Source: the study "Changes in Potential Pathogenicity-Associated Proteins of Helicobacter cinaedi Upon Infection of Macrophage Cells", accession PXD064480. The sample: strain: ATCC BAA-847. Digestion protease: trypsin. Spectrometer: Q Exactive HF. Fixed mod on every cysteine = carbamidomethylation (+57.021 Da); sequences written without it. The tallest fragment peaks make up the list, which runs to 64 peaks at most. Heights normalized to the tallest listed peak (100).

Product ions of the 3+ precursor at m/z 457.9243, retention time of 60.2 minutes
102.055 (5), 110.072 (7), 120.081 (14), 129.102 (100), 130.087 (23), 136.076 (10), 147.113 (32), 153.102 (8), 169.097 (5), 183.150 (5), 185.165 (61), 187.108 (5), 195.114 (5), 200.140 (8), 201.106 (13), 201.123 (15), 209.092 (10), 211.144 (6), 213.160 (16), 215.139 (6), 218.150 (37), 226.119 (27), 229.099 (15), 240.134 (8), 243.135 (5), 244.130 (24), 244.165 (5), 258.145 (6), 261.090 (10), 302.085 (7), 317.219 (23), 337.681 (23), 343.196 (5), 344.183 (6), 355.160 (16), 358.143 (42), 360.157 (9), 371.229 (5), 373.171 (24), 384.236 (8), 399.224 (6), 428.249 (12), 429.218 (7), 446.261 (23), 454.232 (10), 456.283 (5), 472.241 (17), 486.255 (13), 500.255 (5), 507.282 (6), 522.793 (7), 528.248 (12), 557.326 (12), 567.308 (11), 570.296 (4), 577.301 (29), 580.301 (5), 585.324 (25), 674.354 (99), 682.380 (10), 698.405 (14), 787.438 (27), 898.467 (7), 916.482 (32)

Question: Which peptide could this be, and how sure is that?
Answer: IVDKELPMEVAK - firm

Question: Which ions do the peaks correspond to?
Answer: 102.055 (immonium E); 129.102 (y1-H2O); 130.087 (y1-NH3); 147.113 (y1); 183.150 (int. LP-CO); 185.165 (a2); 200.140 (y2-H2O); 201.106 (int. PM-CO); 201.123 (y2-NH3); 211.144 (int. LP); 213.160 (b2); 215.139 (int. EL-CO); 218.150 (y2); 229.099 (int. PM); 240.134 (int. KE-H2O); 243.135 (int. EL); 244.130 (int. DK); 258.145 (int. KE); 261.090 (int. ME); 317.219 (y3); 337.681 (y6²⁺); 343.196 (int. VDK); 355.160 (int. DKE-H2O); 358.143 (int. PME); 360.157 (int. MEV); 371.229 (int. KEL); 373.171 (int. DKE); 428.249 (y4-H2O); 446.261 (y4); 456.283 (b4); 472.241 (int. VDKE); 486.255 (int. DKEL); 522.793 (y9²⁺); 528.248 (int. PMEVA); 557.326 (a5); 567.308 (b5-H2O); 577.301 (y5); 580.301 (y10²⁺); 585.324 (b5); 674.354 (y6); 698.405 (b6); 787.438 (y7); 898.467 (y8-H2O); 916.482 (y8)

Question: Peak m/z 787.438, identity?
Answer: m/z 787.438 is y7: the last 7 residues (LPMEVAK), charge 1+.

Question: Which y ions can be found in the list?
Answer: y1, y2, y3, y4, y5, y6, y7, y8, y9 and y10.

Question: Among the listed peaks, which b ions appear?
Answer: b2, b4, b5 and b6.

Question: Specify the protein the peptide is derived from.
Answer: Uncharacterized protein (HCBAA847_2128, A0AAI8QI13), residues 46 to 57.